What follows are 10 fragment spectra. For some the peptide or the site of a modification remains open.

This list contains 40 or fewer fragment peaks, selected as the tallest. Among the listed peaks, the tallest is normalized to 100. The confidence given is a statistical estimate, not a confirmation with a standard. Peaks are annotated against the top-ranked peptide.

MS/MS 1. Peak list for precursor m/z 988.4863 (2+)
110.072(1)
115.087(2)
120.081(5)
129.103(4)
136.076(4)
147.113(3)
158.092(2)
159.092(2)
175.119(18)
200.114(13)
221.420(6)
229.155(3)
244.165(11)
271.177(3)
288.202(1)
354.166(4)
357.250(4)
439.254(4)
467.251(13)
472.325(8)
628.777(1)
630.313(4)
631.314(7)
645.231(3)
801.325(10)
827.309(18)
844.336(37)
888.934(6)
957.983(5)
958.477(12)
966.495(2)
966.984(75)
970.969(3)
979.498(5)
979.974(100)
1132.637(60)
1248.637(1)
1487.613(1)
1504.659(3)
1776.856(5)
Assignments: 979.974: parent-NH3++, 1132.637: y10, 844.336: b7, 827.309: b7-NH3, 175.119: y1, 200.114: b1, 472.325: y4, 888.934: y16++, 1776.856: y16, 120.081: imm. F, 1504.659: b13, 645.231: int PSANC[+57.0215]D, 271.177: y2-NH3, 158.092: y1-NH3, 628.777: b11-H2O++, 1487.613: b13-NH3, 288.202: y2
Match: [+43.0058]-RPSANC[+57.0215]DPFSVTEALIR 0.90
PTMs: carbamylation on the N-terminus and carbamidomethylation on C6 | Cleavages seen: 5 of 16 | Protein's organism: Homo sapiens | Measured neutral mass: 1974.958 Da

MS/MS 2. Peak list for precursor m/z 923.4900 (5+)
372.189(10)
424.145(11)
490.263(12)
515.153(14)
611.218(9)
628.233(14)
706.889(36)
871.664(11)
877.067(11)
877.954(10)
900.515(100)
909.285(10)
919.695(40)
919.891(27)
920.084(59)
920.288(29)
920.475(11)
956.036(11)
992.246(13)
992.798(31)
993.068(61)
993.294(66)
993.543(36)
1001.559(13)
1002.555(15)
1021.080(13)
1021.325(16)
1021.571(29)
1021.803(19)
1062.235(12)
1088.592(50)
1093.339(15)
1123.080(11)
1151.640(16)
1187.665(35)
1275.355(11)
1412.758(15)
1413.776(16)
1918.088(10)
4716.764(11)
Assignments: 900.515: y8, 920.084: parent-NH3^5 isotope, 1088.592: y10, 919.695: parent-H2O^5, 706.889: y13++, 1187.665: y11, 920.288: parent-NH3^5 2nd isotope, 919.891: parent-NH3^5, 1002.555: y9 isotope, 1412.758: y13, 515.153: b4-NH3, 628.233: b5-NH3, 1001.559: y9, 490.263: y4
Match: QNC[+57.0215]ELFEQLGEYKFQNALLVRYTKKVPQVSTPTLVEVSR at M+1 0.35; or QNC[+57.0215]ELFEQLGEYKFQN[+0.9840]ALLVRYTKKVPQVSTPTLVEVSR 0.05; or Q[+0.9840]NC[+57.0215]ELFEQLGEYKFQNALLVRYTKKVPQVSTPTLVEVSR 0.05; or QN[+0.9840]C[+57.0215]ELFEQLGEYKFQNALLVRYTKKVPQVSTPTLVEVSR 0.05; or anything else 0.50
Measured neutral mass: 4612.414 Da (M+1 peak)

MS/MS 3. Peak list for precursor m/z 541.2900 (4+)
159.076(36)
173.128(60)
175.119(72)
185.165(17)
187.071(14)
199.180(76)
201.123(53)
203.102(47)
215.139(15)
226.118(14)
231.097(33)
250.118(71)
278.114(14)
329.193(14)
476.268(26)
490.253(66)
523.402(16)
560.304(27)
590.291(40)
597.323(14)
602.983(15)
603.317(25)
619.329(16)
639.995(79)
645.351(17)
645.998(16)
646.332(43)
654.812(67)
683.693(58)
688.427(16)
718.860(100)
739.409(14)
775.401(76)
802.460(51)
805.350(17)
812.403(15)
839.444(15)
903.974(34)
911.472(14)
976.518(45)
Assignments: 718.860: y12++, 199.180: a2, 775.401: y13++, 175.119: y1, 654.812: y11++, 490.253: y8++, 683.693: y17+++, 203.102: int ET-CO, 590.291: y10++, 903.974: y15++, 231.097: int ET, 603.317: y15+++ isotope, 645.998: y16+++, 839.444: y14++, 602.983: y15+++, 329.193: int TRA
Match: LLEEKLKEAETRAEFAER 0.99
PTMs: none | Cleavages seen: 10 of 17 | Protein's organism: Homo sapiens | Measured neutral mass: 2161.131 Da

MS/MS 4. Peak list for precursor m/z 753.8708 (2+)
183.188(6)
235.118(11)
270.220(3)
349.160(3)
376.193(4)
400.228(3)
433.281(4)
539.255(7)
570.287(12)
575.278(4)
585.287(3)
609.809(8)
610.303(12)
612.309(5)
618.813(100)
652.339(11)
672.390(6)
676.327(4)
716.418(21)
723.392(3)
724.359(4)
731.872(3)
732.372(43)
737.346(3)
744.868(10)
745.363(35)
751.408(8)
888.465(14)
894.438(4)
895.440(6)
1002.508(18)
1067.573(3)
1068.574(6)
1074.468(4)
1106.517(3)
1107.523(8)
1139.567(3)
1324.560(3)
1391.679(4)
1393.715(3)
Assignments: 618.813: y10++, 745.363: parent-NH3++, 1002.508: y8, 888.465: y7, 570.287: y9++, 610.303: y10-NH3++, 235.118: int PH, 652.339: y5, 744.868: parent-H2O++, 751.408: y6, 539.255: y4, 376.193: y3, 676.327: y11++, 349.160: int PHN, 585.287: int PHNHV, 1139.567: y9
Match: [+42.0106]-LDPHNHVLYSNR 0.99
PTMs: acetylation on the N-terminus | Cleavages seen: 9 of 11 | Protein's organism: Homo sapiens | Measured neutral mass: 1505.727 Da

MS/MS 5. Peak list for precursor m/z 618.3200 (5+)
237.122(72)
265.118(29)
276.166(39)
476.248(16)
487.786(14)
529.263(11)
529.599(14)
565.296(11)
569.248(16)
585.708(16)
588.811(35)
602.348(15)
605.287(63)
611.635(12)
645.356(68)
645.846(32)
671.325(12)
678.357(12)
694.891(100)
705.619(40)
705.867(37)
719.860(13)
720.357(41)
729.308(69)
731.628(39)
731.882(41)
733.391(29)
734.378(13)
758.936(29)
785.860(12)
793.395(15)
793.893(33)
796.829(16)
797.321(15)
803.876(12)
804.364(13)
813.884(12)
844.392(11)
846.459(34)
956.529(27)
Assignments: 694.891: y12++, 729.308: b11++, 645.356: y11++, 605.287: y5, 276.166: y2, 588.811: y10++, 846.459: y7, 758.936: y13++, 733.391: y6, 476.248: y4, 487.786: y8++, 785.860: b12++
Match: YSQKEDRYEEEIKVLSDKLKEAETR at M+1 0.90
PTMs: none | Cleavages seen: 11 of 24 | Protein's organism: Homo sapiens | Measured neutral mass: 3086.564 Da (M+1 peak)

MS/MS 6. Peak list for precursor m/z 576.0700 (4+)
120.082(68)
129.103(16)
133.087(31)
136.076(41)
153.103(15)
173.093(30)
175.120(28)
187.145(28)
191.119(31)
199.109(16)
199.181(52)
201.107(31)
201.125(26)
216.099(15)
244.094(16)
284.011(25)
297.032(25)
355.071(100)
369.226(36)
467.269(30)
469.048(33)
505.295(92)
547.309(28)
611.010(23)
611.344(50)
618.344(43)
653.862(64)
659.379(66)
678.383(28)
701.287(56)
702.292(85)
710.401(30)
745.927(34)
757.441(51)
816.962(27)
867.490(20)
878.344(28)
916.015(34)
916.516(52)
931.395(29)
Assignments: 659.379: y6, 653.862: y12++, 199.181: a2, 916.516: y18++ isotope, 618.344: y11++, 136.076: imm. Y, 916.015: y18++, 745.927: y14++, 710.401: y13++, 175.120: y1, 816.962: y16++, 611.010: y18+++, 867.490: y17++
Match: IIN[+0.9840]EPTAAAIAYGLDKKVGAER 0.85; or anything else 0.15
PTMs: deamidation on N3 | Cleavages seen: 9 of 21 | Protein's organism: Homo sapiens | Measured neutral mass: 2300.251 Da

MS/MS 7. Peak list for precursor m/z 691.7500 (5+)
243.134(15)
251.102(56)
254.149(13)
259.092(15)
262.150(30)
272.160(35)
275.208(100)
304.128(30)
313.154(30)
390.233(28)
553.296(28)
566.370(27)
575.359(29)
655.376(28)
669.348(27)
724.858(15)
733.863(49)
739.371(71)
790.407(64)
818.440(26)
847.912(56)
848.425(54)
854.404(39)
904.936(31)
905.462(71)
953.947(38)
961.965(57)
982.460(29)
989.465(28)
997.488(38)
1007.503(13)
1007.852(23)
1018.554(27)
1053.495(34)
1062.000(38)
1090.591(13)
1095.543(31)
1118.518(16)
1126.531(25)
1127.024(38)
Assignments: 275.208: y2, 739.371: y5, 790.407: y12++, 961.965: y15++, 847.912: y13++, 251.102: int SY, 733.863: y11++, 854.404: y6, 997.488: y16++, 1127.024: y18++ isotope, 1062.000: y17++, 272.160: b3, 1053.495: y17-NH3++, 904.936: y14++, 1095.543: y8, 982.460: y7, 390.233: y3, 553.296: y4, 1018.554: b9, 669.348: y10++, 1126.531: y18++, 259.092: int EE, 724.858: y11-H2O++, 243.134: int LE, 254.149: b3-H2O
Match: LASYLDKVQALEEANNDLENKIQDWYDKK at M+1 0.90
PTMs: none | Cleavages seen: 18 of 28 | Protein's organism: Homo sapiens | Measured neutral mass: 3453.714 Da (M+1 peak)

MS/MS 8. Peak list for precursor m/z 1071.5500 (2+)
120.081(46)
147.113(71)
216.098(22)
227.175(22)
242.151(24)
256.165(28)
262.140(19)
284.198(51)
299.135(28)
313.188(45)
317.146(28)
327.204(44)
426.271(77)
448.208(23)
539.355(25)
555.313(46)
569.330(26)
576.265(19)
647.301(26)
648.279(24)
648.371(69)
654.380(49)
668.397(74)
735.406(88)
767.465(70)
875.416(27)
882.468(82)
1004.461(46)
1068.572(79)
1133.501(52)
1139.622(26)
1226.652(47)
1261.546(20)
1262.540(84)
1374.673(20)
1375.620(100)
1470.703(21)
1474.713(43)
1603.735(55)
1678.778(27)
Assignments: 1375.620: y12, 1262.540: y11, 426.271: b5, 668.397: b7, 147.113: y1, 767.465: b8, 1603.735: y14, 1133.501: y10, 284.198: b3, 1004.461: y9, 327.204: int AIAA, 1474.713: y13, 256.165: int AIA, 875.416: y8, 647.301: y6, 539.355: b6, 262.140: y2, 576.265: y5
Match: VAIAALEVLEEEN[+0.9840]LAENADK 0.85; or VAIAALEVLEEENLAEN[+0.9840]ADK 0.10
The site of the modification is ambiguous.
PTMs: deamidation on N13 | Cleavages seen: 13 of 19 | Protein's organism: Homo sapiens | Measured neutral mass: 2141.085 Da

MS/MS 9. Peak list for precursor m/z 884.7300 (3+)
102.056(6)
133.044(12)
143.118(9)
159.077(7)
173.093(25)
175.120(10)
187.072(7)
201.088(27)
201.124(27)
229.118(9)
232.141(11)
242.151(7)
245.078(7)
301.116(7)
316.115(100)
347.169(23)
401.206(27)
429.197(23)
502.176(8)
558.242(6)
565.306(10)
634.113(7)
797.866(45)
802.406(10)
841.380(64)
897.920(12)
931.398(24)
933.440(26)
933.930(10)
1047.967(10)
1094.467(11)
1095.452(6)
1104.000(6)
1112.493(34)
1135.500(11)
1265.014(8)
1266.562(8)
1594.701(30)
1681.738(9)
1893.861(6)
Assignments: 316.115: b3, 841.380: y13++, 797.866: y12++, 1112.493: y18++, 1594.701: y12, 201.124: int LS, 401.206: a4, 201.088: b2, 933.440: y15++, 173.093: a2, 429.197: b4, 133.044: imm. C(cam), 897.920: y14++, 565.306: y4, 175.120: y1, 1047.967: y17++, 229.118: int DI, 1681.738: y13, 1266.562: b12-H2O, 301.116: int NDA, 159.077: int DA-CO, 245.078: int ED, 187.072: int DA, 102.056: imm. E, 558.242: b5, 1104.000: y18-NH3++
Match: AEDIENDALSPEEQEEC[+57.0215]KNYLR 0.90
PTMs: carbamidomethylation on C17 | Cleavages seen: 10 of 21 | Protein's organism: Homo sapiens | Measured neutral mass: 2651.168 Da

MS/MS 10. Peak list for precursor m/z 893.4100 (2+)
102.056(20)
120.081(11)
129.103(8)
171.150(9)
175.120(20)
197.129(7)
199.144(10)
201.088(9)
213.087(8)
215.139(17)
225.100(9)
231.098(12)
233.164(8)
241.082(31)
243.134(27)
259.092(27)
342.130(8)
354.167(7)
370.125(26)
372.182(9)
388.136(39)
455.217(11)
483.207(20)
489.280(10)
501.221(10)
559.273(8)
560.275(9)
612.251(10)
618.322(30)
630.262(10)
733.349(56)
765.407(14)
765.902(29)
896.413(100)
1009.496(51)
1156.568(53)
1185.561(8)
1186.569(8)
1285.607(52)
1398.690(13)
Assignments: 896.413: y7, 733.349: y6, 1156.568: y9, 1285.607: y10, 1009.496: y8, 388.136: b3, 241.082: b2-H2O, 618.322: y5, 259.092: b2, 243.134: int EI, 370.125: b3-H2O, 102.056: a1, 483.207: b4-H2O, 175.120: y1, 215.139: int EI-CO, 1398.690: y11, 231.098: a2, 120.081: imm. F, 612.251: b5-H2O, 501.221: b4, 489.280: y4, 630.262: b5
Match: EEEIEFLYN[+0.9840]ENTVR 0.90
PTMs: deamidation on N9 | Cleavages seen: 10 of 13 | Protein's organism: Homo sapiens | Measured neutral mass: 1784.805 Da

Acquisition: The sample material stems from Homo sapiens. Protein digestion was performed with trypsin. For these spectra the fragmentation method was HCD.